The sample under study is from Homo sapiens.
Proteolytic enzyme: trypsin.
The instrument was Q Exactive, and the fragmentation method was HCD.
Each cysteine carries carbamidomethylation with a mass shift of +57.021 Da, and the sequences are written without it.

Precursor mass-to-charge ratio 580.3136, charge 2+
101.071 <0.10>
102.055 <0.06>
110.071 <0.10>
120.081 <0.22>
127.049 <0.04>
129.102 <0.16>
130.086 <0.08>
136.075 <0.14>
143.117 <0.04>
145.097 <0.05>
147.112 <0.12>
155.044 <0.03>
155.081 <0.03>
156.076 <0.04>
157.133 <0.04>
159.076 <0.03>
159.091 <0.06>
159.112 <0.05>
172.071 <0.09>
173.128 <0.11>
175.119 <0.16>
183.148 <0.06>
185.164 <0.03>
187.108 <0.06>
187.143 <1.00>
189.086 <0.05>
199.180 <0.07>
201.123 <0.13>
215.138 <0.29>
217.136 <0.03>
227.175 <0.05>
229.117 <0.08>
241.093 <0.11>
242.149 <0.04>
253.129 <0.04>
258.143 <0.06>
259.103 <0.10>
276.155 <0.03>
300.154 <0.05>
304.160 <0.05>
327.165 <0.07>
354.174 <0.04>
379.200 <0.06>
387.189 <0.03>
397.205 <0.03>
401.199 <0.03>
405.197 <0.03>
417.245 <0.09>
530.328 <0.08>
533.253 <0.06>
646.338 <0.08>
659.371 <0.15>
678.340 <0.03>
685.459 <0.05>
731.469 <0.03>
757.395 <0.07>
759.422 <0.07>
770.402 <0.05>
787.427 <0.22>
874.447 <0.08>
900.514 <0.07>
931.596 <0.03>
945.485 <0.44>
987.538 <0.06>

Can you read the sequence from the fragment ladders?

Precursor m/z 580.3136, charge 2+, neutral mass 1158.613 Da.

y ladder as read from the C-terminus, with water plus a proton (19.018) as the base:
y1 147.112: +128.094 = K
y2 276.155: +129.043 = E
y3 405.197: +129.042 = E
y4 533.253: +128.056 = Q
y5 646.338: +113.085 = L/I
y6 759.422: +113.084 = L/I
y7 874.447: +115.025 = D
y8 945.485: +71.038 = A
MH+ - last y ion: 214.13 = a gap that may be L/I + T (this step gives no order)

Beginning at a proton (1.007), read the b ions from the N-terminus:
b2 215.138: +214.131 = a gap that may be L/I + T (this step gives no order)
b? 401.199: +186.061 = a gap that may be W, or A + D, or E + G (this step gives no order)

These steps get as far as [gap 214.131]ADLLQEEK, leaving the gaps open. Mass does not tell L from I, so L stands for either.

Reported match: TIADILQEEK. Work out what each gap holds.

214.131 Da is TI, whose residues add up to 214.132.
Whole peptide: calculated 1158.613 Da, measured 1158.613.

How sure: high, 99%
Ion assignments: imm(Q) = 101.07, imm(E) = 102.06, y(1)-H2O = 129.10, y(1)-NH3 = 130.09, y(1) = 147.11, a(2) = 187.14, b(2) = 215.14, y(2)-H2O = 258.14, y(2) = 276.16, internal-IAD = 300.15, y(3)-H2O = 387.19, b(4) = 401.20, y(3) = 405.20, y(4) = 533.25, y(5) = 646.34, y(6) = 759.42, y(7) = 874.45, y(8) = 945.49